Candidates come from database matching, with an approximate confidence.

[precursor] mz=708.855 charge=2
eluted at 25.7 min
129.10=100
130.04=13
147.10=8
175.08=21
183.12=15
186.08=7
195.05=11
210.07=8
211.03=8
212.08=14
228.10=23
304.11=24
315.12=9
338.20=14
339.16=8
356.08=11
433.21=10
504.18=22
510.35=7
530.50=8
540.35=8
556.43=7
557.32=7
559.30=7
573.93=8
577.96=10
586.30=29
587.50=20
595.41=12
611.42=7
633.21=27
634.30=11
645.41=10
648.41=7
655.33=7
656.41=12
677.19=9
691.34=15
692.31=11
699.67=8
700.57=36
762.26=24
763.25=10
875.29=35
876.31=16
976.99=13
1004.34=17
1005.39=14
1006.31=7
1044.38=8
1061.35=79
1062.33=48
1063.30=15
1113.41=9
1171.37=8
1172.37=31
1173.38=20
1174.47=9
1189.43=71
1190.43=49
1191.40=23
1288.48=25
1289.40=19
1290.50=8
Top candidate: KVQGELEEAEER (confident)
Mods: none
Formula: C58H97N17O24
Calculated monoisotopic mass: 1415.6892 Da
Explained intensity: 56%
Backbone bonds with an ion: 11 of 11
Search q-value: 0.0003
Neutral mass: 1415.695 Da
Fragment assignments:
ion	m/z
y1	175.08
y2	304.11
y3	433.21
y4	504.18
y5	633.21
y6	762.26
y7	875.29
y8	1004.34
y9	1061.35
y10	1189.43
y10++	595.41
y11	1288.48
b2	228.10
b3	356.08
b6	655.33
b10	1113.41
b10++	557.32
y9-NH3	1044.38
y10-H2O++	586.30
b2-H2O	210.07
b2-NH3	211.03
b3-H2O	338.20
p-H2O++	699.67
y5 isotope	634.30
y6 isotope	763.25
y7 isotope	876.31
y9 isotope	1062.33
y10 isotope	1190.43
y11 isotope	1289.40

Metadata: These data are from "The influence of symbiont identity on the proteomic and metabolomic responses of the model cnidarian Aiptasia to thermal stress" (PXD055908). The sample was sourced from Exaiptasia diaphana. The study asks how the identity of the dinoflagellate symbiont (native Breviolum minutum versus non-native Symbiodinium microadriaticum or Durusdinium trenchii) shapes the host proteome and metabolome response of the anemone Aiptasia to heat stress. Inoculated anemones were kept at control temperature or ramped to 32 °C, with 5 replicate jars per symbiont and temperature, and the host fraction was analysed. Recorded for this sample: material: host tissue fraction (symbionts removed). Digestion enzyme: trypsin. Precursors were fragmented using HCD; instrument: Orbitrap Fusion Lumos. Fragment m/z values are accurate only to about 0.5.